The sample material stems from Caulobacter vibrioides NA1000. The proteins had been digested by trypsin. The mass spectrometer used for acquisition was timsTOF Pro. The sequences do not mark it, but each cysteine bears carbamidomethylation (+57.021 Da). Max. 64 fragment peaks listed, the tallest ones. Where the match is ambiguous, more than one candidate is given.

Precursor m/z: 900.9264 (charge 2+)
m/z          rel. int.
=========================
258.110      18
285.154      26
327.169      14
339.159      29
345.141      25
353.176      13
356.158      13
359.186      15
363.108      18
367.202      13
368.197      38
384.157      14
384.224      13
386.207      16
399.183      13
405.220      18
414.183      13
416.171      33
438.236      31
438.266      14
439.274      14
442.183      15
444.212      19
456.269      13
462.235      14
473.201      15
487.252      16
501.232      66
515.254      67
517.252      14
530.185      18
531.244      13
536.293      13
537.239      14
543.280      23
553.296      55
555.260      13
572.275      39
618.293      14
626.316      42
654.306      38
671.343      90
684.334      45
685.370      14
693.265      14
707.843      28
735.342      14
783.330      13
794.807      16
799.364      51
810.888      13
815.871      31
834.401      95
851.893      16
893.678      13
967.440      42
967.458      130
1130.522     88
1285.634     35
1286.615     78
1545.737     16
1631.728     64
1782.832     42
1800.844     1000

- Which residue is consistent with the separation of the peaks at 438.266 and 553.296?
  A gap of 115.030 fits aspartate (D), residue mass 115.027.

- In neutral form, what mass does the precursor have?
  The calculation (m/z − 1.00728) × 2 returns 1799.838 Da.

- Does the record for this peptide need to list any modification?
  No reportable modification.

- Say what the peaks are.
  438.27 y(3) +YKK | 553.30 y(4) +D | 684.33 y(5) +M | 799.36 y(6) +D | 967.46 y(8) +PA | 1130.52 y(9) +Y | 1286.62 y(11) +GV | 707.84 y(12)++ +Q | 815.87 y(14)++ +SE | 515.25 b(5) | 572.28 b(6) +G | 671.34 b(7) +V | 834.40 b(8) +Y | 654.31 b(7)-NH3 | 487.25 a(5) | 1800.84 prec | 345.14 internal-SEQ

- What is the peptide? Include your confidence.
  VASEQGVYPADMDYKK (99%)

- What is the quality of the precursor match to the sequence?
  With a calculated m/z of 900.9273, the error comes to -1.0 ppm.

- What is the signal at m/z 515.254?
  m/z 515.254, ion b(5), the first 5 residues (VASEQ), charge 1+.

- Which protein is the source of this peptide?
  ABC transporter substrate-binding protein (CCNA_02716, A0A0H3CCW7), residues 308 to 323.